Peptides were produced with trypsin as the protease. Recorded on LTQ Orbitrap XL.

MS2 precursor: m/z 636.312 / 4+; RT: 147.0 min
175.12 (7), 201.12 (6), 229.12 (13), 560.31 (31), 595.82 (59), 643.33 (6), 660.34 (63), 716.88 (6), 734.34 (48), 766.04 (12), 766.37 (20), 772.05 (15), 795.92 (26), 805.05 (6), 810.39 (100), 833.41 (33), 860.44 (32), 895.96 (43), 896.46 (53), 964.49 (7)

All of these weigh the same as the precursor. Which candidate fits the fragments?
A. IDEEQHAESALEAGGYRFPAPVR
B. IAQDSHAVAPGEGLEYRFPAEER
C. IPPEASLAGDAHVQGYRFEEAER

A. Count of matched b and y ions: 13 for A, 2 for B and 2 for C.

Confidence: 99%
Fragment ions:
175.12 y1
201.12 a2
229.12 b2
560.31 y10(2+)
595.82 y11(2+)
643.33 y18(3+)
660.34 y12(2+)
716.88 y13(2+)
772.05 y21(3+)
795.92 y15(2+)
810.39 y22(3+)
860.44 y16(2+)
895.96 y17(2+)
896.46 y17(2+)+i
964.49 y18(2+)